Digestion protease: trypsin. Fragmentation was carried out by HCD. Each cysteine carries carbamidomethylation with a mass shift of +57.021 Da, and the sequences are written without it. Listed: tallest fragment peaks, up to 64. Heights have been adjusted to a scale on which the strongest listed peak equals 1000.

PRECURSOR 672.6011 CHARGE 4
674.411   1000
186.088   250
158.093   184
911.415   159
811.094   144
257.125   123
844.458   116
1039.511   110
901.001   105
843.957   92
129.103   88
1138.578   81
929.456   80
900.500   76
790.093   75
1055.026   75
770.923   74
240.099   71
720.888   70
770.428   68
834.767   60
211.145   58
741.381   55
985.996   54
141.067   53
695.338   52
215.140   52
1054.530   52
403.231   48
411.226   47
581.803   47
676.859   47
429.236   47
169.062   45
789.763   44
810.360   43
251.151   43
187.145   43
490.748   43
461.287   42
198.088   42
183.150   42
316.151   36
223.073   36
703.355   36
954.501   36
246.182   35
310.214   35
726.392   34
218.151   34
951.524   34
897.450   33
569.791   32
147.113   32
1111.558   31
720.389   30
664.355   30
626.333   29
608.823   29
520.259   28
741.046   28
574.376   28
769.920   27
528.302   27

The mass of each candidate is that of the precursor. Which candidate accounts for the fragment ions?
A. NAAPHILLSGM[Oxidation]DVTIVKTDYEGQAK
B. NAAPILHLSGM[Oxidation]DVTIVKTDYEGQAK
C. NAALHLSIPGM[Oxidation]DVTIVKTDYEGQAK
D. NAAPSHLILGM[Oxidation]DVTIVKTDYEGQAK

The answer is NAAPILHLSGM[Oxidation]DVTIVKTDYEGQAK, option B. b and y ion matches: 19 for A, 22 for B, 17 for C and 17 for D.

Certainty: 99%
Identified fragments:
147.113	y1
218.151	y2
403.231	y4
695.338	y6
810.360	y7
911.415	y8
1039.511	y9
520.259	y9^2+
1138.578	y10
569.791	y10^2+
626.333	y11^2+
676.859	y12^2+
726.392	y13^2+
929.456	y17^2+
985.996	y18^2+
1054.530	y19^2+
703.355	y19^3+
741.046	y20^3+
811.094	y22^3+
834.767	y23^3+
186.088	b2
257.125	b3
129.103	y1-H2O
897.450	y17-CH4SO^2+
169.062	b2-NH3
240.099	b3-NH3
900.500	b9-NH3
158.093	a2
183.150	int PI-CO
187.145	int TI-CO
211.145	int PI
215.140	int TI
251.151	int LH
316.151	int DVT
429.236	int DVTI
461.287	int PILH
574.376	int PILHL
741.381	y20^3+ M+1
1055.026	y19^2+ M+1